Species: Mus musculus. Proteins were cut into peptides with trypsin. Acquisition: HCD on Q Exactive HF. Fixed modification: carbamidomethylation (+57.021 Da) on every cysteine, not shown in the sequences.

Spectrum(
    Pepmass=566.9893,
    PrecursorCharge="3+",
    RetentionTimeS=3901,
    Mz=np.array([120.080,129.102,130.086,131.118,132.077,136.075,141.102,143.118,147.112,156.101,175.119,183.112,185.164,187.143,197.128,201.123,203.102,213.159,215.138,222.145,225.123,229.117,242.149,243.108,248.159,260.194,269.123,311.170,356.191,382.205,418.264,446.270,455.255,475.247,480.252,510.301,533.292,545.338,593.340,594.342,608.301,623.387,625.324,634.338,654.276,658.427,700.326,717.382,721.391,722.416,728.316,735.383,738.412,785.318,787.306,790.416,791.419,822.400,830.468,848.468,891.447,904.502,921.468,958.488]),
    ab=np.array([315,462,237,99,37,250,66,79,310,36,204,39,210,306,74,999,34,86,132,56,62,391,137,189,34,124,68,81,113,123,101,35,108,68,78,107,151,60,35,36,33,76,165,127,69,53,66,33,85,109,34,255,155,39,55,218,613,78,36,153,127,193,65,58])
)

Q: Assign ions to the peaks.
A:
147.112	y1+
260.194	y2+
418.264	y4+
533.292	y5+
634.338	y6+
735.383	y7+
848.468	y8+
229.117	b2+
625.324	b6+
738.412	b7+
129.102	y1-H2O+
130.086	y1-NH3+
608.301	b6-NH3+
721.391	b7-NH3+
201.123	a2+
269.123	internal PGN
382.205	internal PGNL

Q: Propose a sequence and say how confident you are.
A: DIKPGNLLLTTN[Deamidated]GTLK
How sure: 99%

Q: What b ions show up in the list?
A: b2, b6 and b7.

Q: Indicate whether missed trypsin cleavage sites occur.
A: Missed sites: 0.

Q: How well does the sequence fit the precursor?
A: m/z (calc) = 566.9927; error = -6.0 ppm.